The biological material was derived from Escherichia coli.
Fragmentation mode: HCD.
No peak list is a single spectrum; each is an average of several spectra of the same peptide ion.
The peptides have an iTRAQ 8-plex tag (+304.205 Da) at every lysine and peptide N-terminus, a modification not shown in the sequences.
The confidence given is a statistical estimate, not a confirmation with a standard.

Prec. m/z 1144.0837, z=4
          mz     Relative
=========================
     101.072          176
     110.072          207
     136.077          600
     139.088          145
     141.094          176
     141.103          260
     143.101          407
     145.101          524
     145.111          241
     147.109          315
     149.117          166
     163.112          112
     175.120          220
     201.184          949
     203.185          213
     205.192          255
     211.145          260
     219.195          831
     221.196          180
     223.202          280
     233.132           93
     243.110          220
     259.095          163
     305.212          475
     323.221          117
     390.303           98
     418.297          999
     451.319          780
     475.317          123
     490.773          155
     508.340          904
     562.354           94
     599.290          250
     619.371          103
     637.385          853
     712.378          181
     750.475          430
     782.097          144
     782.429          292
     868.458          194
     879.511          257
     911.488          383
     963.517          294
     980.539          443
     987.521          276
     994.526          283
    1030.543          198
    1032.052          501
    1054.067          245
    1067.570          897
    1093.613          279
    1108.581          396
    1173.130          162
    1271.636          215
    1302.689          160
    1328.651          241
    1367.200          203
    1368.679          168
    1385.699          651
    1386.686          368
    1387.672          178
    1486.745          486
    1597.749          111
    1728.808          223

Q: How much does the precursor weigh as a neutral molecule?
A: 4572.306 Da, which is the difference m/z − 1.00728 multiplied by 4.

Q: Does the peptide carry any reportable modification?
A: No reportable modification.

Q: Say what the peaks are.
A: y1 +K = 451.319 | y2 +G = 508.340 | y3 +E = 637.385 | y4 +I = 750.475 | y5 +E = 879.511 | y6 +D = 994.526 | y7 +N = 1108.581 | y8 +Y = 1271.636 | y9 +G = 1328.651 | y10 +G = 1385.699 | y11 +T = 1486.745 | y13 +NQ = 1728.808 | b1 +I = 418.297 | b2 +G = 475.317 | b3 +S = 562.354 | b7 = 980.539 | b8 +L = 1093.613 | b15^2 = 963.517 | b16^2 +H = 1032.052 | b17^2 +A = 1067.570 | b19^3 +PL = 782.097 | b21^3 +MQ = 868.458 | b22^3 +E = 911.488 | y3-H2O = 619.371 | y10-NH3 = 1368.679 | y12-NH3 = 1597.749 | a1 = 390.303 | internal-PL = 211.145 | internal-NQ = 243.110 | internal-PLMQE = 599.290 | internal-PLMQEI = 712.378 | Q immonium = 101.072 | H immonium = 110.072 | Y immonium = 136.077 | intact tag = 305.212 | b19^3 13C = 782.429 | y10 13C = 1386.686 | y10 13C2 = 1387.672

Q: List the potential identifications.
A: IGSFEAALLAYVDRDHAPLMQEINQTGGYNDEIEGK
Match confidence: firm